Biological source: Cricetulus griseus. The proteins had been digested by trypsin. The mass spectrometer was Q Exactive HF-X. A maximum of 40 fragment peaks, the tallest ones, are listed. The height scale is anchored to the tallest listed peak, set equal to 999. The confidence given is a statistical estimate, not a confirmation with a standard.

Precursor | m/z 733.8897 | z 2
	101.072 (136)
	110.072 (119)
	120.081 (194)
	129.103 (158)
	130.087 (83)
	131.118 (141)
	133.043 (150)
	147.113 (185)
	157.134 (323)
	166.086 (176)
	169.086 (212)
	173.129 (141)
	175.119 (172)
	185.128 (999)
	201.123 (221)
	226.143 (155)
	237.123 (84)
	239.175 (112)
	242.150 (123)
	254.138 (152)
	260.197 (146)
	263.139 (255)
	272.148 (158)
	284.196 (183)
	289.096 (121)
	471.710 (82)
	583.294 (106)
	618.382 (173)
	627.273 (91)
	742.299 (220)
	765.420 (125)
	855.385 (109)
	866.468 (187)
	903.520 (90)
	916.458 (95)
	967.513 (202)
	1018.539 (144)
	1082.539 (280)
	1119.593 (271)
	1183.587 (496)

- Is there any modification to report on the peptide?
  Yes, the peptide carries deamidation on N5 and oxidation on M8.

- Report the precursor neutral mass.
  1465.765 Da, i.e. (m/z − 1.00728) × 2.

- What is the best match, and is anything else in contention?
  LAVTN[Deamidated]TTM[Oxidation]TGTVLK
Certainty: very strong, 99%
Other contenders: none

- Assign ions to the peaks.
  147.113 y1 +K, 260.197 y2 +L, 618.382 y6, 765.420 y7 +M[Oxidation], 866.468 y8 +T, 967.513 y9 +T, 1082.539 y10 +N[Deamidated], 1183.587 y11 +T, 185.128 b2 +LA, 284.196 b3 +V, 129.103 y1-H2O, 130.087 y1-NH3, 903.520 y9-CH4SO, 1018.539 y10-CH4SO, 1119.593 y11-CH4SO, 583.294 y11-H2O²⁺, 157.134 a2, 173.129 internal VT-CO, 201.123 internal VT

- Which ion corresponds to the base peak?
  m/z 185.128 = b2; the first 2 residues (LA), charge 1+.

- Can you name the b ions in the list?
  b2 and b3.

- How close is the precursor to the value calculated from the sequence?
  The mass error is -3.4 ppm, as the calculated m/z is 733.8922.